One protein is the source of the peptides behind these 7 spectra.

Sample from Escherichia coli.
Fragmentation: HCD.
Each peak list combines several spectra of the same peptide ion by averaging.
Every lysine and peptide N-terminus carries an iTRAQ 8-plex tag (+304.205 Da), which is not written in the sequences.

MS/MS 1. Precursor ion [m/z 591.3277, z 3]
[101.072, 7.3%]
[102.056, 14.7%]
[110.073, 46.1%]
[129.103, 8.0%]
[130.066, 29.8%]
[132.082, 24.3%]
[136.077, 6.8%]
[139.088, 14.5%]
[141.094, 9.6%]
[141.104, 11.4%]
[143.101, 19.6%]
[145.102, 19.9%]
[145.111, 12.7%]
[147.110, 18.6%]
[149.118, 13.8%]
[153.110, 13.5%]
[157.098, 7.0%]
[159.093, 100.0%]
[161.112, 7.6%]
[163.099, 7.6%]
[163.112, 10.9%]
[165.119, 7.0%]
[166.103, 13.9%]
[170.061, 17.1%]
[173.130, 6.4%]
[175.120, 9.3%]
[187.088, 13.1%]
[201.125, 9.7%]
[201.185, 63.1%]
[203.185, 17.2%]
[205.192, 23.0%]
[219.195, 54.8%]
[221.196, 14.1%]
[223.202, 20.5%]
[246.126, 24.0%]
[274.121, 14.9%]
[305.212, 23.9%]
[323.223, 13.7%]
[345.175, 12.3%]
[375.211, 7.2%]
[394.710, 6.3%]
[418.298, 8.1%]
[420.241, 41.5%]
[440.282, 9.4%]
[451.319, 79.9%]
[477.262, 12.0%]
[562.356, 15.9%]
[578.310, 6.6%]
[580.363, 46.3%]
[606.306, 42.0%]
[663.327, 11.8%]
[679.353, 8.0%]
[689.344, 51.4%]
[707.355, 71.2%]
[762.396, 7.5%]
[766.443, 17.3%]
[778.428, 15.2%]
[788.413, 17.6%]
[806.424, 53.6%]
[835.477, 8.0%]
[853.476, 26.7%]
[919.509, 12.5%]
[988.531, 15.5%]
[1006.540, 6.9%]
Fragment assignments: 102.056 [E immonium], 159.093 [W immonium], 173.130 [int(TV-CO)], 201.125 [int(TV)], 246.126 [int(SW-CO)], 274.121 [int(SW)], 305.212 [intact tag], 375.211 [y3-NH3^2], 420.241 [b1], 451.319 [y1], 477.262 [b2], 562.356 [y2-H2O], 578.310 [a3], 580.363 [y2], 606.306 [b3], 679.353 [a4], 689.344 [b4-H2O], 707.355 [b4], 766.443 [y3], 778.428 [a5], 788.413 [b5-H2O], 806.424 [b5], 835.477 [y4-H2O], 853.476 [y4], 919.509 [b6], 988.531 [b7-H2O], 1006.540 [b7]
Rank 1: DGETVISWEK - 0.99

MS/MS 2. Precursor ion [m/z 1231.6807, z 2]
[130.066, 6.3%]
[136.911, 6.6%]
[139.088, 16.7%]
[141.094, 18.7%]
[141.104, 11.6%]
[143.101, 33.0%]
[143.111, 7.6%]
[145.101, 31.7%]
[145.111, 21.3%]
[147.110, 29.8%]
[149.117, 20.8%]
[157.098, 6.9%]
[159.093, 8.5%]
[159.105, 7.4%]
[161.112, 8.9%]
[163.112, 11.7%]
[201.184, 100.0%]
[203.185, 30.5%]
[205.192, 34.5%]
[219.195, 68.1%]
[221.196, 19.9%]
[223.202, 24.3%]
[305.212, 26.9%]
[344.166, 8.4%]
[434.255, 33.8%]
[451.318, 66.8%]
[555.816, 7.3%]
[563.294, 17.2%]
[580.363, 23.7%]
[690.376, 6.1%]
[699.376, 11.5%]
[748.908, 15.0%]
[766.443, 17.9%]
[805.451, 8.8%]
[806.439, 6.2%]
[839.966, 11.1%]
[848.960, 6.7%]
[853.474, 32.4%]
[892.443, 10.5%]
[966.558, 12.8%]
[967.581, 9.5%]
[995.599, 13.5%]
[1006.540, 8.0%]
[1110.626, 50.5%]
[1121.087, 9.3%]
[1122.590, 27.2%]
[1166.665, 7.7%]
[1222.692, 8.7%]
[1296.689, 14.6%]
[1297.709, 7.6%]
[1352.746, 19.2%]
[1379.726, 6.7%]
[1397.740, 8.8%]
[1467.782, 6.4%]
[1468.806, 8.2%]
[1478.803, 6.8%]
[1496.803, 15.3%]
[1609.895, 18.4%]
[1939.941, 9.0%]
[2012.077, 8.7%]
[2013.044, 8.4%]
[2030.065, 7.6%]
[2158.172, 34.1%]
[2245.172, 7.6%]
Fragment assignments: 159.093 [W immonium], 305.212 [intact tag], 434.255 [b1], 451.318 [y1], 563.294 [b2], 580.363 [y2], 690.376 [b7-H2O^2], 699.376 [b7^2], 748.908 [b8^2], 766.443 [y3], 805.451 [b9^2], 839.966 [b10-H2O^2], 848.960 [b10^2], 853.474 [y4], 966.558 [y5], 995.599 [b3], 1006.540 [b12^2], 1110.626 [b4], 1166.665 [y7], 1222.692 [precursor-H2O^2], 1296.689 [b6], 1297.709 [b6 13C], 1352.746 [y9], 1379.726 [b7-H2O], 1397.740 [b7], 1467.782 [y10], 1468.806 [a8], 1478.803 [b8-H2O], 1496.803 [b8], 1609.895 [b9], 2012.077 [b12]
Rank 1: EEKDGETVISWEK - 0.99

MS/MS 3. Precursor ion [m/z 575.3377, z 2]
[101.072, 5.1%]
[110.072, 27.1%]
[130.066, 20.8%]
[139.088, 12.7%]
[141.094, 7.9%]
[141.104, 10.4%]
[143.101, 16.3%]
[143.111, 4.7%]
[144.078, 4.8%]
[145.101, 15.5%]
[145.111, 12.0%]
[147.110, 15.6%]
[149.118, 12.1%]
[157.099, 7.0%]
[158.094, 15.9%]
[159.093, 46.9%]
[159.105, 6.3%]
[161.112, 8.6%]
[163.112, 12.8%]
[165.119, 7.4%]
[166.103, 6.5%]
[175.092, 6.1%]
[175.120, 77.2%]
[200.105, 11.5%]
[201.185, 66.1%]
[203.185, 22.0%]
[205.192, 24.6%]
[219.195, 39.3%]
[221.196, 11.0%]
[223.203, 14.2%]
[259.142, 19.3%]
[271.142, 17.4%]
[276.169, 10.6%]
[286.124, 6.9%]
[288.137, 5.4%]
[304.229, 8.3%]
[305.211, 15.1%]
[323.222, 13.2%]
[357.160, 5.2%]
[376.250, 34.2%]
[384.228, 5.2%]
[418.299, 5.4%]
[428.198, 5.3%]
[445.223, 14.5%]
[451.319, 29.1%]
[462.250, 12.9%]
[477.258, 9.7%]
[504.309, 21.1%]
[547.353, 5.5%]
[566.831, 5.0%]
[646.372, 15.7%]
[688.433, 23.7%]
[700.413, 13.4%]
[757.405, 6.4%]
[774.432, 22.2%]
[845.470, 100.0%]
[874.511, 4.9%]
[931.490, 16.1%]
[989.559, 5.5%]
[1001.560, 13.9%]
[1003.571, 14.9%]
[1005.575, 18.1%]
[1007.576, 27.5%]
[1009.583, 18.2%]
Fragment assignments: 101.072 [Q immonium], 158.094 [y1-NH3], 159.093 [W immonium], 175.120 [y1], 259.142 [y2-NH3], 276.169 [y2], 305.211 [intact tag], 376.250 [b1], 445.223 [y3-NH3], 462.250 [y3], 504.309 [b2], 547.353 [a3], 566.831 [precursor-NH3^2], 646.372 [y5], 688.433 [b4], 757.405 [y6-NH3], 774.432 [y6], 874.511 [b5]
Rank 1: AQALWTR - 0.99

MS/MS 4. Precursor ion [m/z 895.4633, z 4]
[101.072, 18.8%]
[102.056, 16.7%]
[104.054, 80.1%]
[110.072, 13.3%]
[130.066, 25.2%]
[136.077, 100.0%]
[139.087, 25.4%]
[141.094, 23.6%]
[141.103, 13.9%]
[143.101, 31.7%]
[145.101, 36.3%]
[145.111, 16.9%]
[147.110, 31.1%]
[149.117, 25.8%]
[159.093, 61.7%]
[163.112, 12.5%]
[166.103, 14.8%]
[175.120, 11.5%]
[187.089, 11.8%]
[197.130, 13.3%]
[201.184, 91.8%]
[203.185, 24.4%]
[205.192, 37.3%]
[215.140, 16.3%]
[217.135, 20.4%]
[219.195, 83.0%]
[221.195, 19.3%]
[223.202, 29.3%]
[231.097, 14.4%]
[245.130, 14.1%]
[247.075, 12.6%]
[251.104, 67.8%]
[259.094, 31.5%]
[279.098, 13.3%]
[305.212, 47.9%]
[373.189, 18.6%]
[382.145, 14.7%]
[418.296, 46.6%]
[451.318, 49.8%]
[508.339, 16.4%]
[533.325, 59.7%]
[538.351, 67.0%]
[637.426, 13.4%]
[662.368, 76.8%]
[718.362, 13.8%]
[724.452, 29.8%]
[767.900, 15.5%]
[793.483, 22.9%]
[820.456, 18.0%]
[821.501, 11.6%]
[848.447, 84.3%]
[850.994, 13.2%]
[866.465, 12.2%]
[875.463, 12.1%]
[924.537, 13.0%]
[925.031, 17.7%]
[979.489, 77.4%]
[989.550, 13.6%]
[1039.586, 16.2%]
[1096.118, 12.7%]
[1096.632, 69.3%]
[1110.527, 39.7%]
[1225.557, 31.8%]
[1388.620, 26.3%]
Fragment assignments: 101.072 [Q immonium], 102.056 [E immonium], 104.054 [M immonium], 136.077 [Y immonium], 159.093 [W immonium], 197.130 [int(LT-H2O)], 215.140 [int(LT)], 217.135 [int(PF-CO)], 231.097 [int(TE)], 245.130 [int(PF)], 247.075 [int(MN[+0.9840])], 251.104 [int(N[+0.9840]Y-CO)], 279.098 [int(N[+0.9840]Y)], 305.212 [intact tag], 373.189 [int(PFQ)], 418.296 [b1], 451.318 [y1], 533.325 [b2], 538.351 [y2], 637.426 [y3], 662.368 [b3], 724.452 [y4], 793.483 [y9^2], 820.456 [a4], 848.447 [b4], 850.994 [y10^2], 924.537 [y11^2], 925.031 [y11^2 13C], 979.489 [b5], 1096.118 [y14^2], 1096.632 [y7], 1110.527 [b6], 1225.557 [b7], 1388.620 [b8]
Rank 1: IDEWMMN[+0.9840]YLTEFDGKPFQSVSK - 0.99

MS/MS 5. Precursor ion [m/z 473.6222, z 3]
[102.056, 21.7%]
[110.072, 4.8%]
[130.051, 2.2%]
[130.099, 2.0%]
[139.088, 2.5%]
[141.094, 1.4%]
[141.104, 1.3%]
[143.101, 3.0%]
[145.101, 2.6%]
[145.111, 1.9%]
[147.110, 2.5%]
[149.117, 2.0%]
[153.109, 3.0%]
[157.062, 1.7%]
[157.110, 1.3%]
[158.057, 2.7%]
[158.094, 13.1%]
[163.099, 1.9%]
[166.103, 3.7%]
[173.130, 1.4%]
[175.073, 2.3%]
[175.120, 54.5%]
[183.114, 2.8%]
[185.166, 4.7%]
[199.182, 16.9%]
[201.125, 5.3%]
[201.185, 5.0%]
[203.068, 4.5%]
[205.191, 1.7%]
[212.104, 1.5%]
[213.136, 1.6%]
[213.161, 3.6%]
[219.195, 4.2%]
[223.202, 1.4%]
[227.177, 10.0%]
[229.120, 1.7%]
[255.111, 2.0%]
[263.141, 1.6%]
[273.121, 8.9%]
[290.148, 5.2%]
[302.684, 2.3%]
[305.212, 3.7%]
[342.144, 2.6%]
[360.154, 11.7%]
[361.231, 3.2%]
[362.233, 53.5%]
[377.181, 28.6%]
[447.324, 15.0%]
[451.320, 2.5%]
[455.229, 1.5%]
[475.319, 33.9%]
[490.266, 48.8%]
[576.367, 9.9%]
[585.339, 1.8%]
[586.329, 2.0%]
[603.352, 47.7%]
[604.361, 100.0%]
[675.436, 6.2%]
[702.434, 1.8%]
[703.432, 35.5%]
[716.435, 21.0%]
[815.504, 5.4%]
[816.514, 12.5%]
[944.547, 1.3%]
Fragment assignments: 102.056 [E immonium], 157.110 [y1-H2O], 158.094 [y1-NH3], 173.130 [int(LS-CO)], 175.073 [int(SD-CO)], 175.120 [y1], 183.114 [int(LS-H2O)], 185.166 [int(VL-CO)], 199.182 [int(LL-CO)], 201.125 [int(LS)], 203.068 [int(SD)], 213.161 [int(VL)], 227.177 [int(LL)], 229.120 [int(EV)], 273.121 [y2-NH3], 290.148 [y2], 305.212 [intact tag], 360.154 [y3-NH3], 362.233 [b1], 377.181 [y3], 447.324 [a2], 475.319 [b2], 490.266 [y4], 576.367 [a3], 585.339 [y5-H2O], 586.329 [y5-NH3], 603.352 [y5], 604.361 [b3], 675.436 [a4], 703.432 [b4], 716.435 [y6], 815.504 [y7], 816.514 [b5], 944.547 [y8]
Rank 1: GIEVLLLSDR - 0.99

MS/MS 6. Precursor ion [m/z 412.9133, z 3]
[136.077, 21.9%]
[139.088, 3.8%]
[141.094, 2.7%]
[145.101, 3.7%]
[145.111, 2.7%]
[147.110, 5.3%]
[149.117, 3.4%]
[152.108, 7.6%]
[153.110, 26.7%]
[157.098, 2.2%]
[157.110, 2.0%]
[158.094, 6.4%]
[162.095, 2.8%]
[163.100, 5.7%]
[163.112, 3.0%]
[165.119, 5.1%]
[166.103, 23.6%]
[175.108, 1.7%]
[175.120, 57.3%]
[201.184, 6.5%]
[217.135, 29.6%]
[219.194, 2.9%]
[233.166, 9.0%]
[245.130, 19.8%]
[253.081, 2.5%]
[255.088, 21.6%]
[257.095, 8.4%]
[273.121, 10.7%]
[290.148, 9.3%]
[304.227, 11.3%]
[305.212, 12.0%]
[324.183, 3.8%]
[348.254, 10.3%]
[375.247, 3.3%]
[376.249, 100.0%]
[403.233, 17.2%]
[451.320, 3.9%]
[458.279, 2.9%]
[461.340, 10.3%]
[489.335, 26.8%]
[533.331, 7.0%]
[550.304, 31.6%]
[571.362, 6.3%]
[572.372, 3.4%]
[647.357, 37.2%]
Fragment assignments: 157.110 [y1-H2O], 158.094 [y1-NH3], 175.120 [y1], 217.135 [int(PF-CO)], 245.130 [int(PF)], 273.121 [y2-NH3], 290.148 [y2], 305.212 [intact tag], 324.183 [y5^2], 348.254 [a1], 376.249 [b1], 403.233 [y3], 461.340 [a2], 489.335 [b2], 550.304 [y4], 572.372 [b3-H2O], 647.357 [y5]
Rank 1: ALTPFIDR - 0.99

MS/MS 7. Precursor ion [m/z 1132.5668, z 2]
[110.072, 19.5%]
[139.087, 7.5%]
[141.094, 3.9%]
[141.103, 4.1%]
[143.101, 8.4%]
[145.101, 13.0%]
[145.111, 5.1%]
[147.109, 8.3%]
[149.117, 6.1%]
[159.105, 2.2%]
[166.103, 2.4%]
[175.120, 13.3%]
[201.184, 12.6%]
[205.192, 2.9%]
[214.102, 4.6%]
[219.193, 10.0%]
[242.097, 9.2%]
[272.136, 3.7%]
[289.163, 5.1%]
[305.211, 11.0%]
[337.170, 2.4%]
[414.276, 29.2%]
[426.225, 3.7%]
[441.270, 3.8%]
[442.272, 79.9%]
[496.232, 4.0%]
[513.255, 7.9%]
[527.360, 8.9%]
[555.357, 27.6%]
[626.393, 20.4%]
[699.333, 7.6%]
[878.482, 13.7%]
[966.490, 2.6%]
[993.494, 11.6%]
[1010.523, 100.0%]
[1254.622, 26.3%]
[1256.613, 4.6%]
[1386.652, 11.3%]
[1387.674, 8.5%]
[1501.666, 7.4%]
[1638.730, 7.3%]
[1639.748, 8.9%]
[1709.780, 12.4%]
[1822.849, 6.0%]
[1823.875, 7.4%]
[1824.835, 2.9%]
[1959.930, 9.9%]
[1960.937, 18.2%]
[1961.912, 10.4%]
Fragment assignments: 110.072 [H immonium], 175.120 [y1], 272.136 [y2-NH3], 289.163 [y2], 305.211 [intact tag], 414.276 [a1], 426.225 [y3], 442.272 [b1], 496.232 [y4-NH3], 513.255 [y4], 527.360 [a2], 555.357 [b2], 626.393 [b3], 699.333 [y5], 878.482 [b5], 993.494 [y8-NH3], 1010.523 [y8], 1254.622 [b8], 1386.652 [y11], 1387.674 [y11 13C], 1501.666 [y12], 1638.730 [y13], 1639.748 [y13 13C], 1709.780 [y14], 1822.849 [y15], 1823.875 [y15 13C]
Rank 1: HIAHDFNDPLTWSHNR - 0.99

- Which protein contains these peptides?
  Chaperone protein HtpG (htpG, P0A6Z3).

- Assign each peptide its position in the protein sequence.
  EEKDGETVISWEK (214-226), DGETVISWEK (217-226), AQALWTR (230-236), HIAHDFNDPLTWSHNR (252-267), GIEVLLLSDR (454-463), IDEWMMNYLTEFDGKPFQSVSK (464-485), ALTPFIDR (507-514).

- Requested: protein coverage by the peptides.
  Out of 624 residues, 76; that is 12%.